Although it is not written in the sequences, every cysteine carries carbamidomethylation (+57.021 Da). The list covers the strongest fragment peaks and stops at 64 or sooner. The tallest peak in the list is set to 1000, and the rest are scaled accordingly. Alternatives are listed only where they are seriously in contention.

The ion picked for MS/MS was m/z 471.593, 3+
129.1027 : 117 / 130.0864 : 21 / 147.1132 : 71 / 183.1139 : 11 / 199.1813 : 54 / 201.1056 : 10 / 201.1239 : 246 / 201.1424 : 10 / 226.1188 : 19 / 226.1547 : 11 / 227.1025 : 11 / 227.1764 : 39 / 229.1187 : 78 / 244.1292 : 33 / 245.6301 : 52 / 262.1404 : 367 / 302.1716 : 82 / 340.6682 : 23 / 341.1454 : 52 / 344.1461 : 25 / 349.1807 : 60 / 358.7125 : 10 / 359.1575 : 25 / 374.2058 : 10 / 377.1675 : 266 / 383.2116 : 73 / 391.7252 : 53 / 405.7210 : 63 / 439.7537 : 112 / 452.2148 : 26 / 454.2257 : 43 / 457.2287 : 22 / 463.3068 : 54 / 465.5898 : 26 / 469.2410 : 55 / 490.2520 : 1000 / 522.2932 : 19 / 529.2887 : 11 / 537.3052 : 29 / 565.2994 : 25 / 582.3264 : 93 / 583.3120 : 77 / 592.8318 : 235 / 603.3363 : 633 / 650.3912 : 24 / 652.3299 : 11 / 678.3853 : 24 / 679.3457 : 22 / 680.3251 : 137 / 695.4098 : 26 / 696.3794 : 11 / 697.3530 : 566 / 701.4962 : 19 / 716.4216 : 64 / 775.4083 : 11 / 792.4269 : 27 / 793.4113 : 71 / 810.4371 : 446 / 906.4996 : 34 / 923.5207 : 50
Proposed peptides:
1. DLKPQ[Deamidated]NLLIDDK (70%)
2. DLKPQN[Deamidated]LLIDDK (30%)
These differ only in where the modification sits.
Ions assigned (top candidate):
* 147.1132 = y(1)
* 262.1404 = y(2)
* 377.1675 = y(3)
* 490.2520 = y(4)
* 245.6301 = y(4)²⁺
* 603.3363 = y(5)
* 302.1716 = y(5)²⁺
* 716.4216 = y(6)
* 358.7125 = y(6)²⁺
* 592.8318 = y(10)²⁺
* 229.1187 = b(2)
* 583.3120 = b(5)
* 697.3530 = b(6)
* 349.1807 = b(6)²⁺
* 810.4371 = b(7)
* 405.7210 = b(7)²⁺
* 923.5207 = b(8)
* 129.1027 = y(1)-H2O
* 130.0864 = y(1)-NH3
* 244.1292 = y(2)-H2O
* 359.1575 = y(3)-H2O
* 565.2994 = b(5)-H2O
* 679.3457 = b(6)-H2O
* 680.3251 = b(6)-NH3
* 340.6682 = b(6)-NH3²⁺
* 792.4269 = b(7)-H2O
* 793.4113 = b(7)-NH3
* 906.4996 = b(8)-NH3
* 201.1239 = a(2)
* 465.5898 = parent-H2O³⁺
* 199.1813 = int LL-CO
* 226.1547 = int KP
* 227.1025 = int PQ[Deamidated]
* 227.1764 = int LL
* 341.1454 = int PQ[Deamidated]N
* 344.1461 = int IDD
* 457.2287 = int LIDD
* 469.2410 = int KPQ[Deamidated]N

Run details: Origin (species): Homo sapiens. Proteins were subjected to digestion with trypsin. For these spectra the fragmentation method was HCD.